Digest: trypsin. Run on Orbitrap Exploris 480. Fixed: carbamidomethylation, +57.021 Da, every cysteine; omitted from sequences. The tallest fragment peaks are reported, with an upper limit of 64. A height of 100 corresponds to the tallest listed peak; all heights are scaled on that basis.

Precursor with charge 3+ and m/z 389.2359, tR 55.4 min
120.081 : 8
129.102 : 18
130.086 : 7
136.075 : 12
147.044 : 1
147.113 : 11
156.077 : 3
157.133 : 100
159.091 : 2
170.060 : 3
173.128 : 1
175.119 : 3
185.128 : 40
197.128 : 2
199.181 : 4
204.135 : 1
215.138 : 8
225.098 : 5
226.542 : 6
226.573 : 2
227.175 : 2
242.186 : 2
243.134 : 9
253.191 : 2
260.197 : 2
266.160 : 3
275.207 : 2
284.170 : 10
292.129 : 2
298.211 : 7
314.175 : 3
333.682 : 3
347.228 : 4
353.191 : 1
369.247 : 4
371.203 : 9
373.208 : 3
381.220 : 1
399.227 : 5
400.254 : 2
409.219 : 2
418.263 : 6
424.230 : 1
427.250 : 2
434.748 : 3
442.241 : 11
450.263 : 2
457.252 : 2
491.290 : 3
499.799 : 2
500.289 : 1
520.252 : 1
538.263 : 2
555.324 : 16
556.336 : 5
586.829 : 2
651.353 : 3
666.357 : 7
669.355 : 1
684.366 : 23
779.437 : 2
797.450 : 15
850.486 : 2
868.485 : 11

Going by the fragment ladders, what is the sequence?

Precursor at m/z 389.2359 and 3+, hence neutral mass 1164.686 Da.

y series, read from the C-terminus, starting from water plus a proton (19.018):
y1 147.113: +128.095 = K
y2 284.170: +137.057 = H
y3 371.203: +87.033 = S
y4 442.241: +71.038 = A
y5 555.324: +113.083 = L/I
y6 684.366: +129.042 = E
y7 797.450: +113.084 = L/I
y8 868.485: +71.035 = A
Delta mass, final y ion to intact peptide (MH+): 297.21 = a stretch of undetermined residues

For the b series, read from the N-terminus and start from a proton (1.007):
b2 185.128: +184.121 = a gap that could be A + L/I
b3 298.211: +113.083 = L/I
b4 369.247: +71.036 = A

These steps get as far as <184.121>LALELASHK, leaving the gaps open. L stands for leucine or isoleucine, which have the same mass.

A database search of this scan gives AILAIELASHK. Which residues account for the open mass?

The gap of 184.121 is AI, calculated 184.121.
Total: 1164.687 Da calculated, 1164.686 Da from the precursor.

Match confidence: confident
Fragment assignments: 129.102 y1-H2O | 130.086 y1-NH3 | 147.113 y1 | 157.133 a2 | 185.128 b2 | 199.181 int(IL-CO) | 215.138 int(IE-CO) | 225.098 int(SH) | 227.175 int(IL) | 243.134 int(IE) | 266.160 y2-H2O | 284.170 y2 | 298.211 b3 | 333.682 y6-H2O^2 | 353.191 y3-H2O | 369.247 b4 | 371.203 y3 | 399.227 y7^2 | 409.219 int(LASH) | 424.230 y4-H2O | 434.748 y8^2 | 442.241 y4 | 491.290 y9^2 | 555.324 y5 | 666.357 y6-H2O | 684.366 y6 | 779.437 y7-H2O | 797.450 y7 | 868.485 y8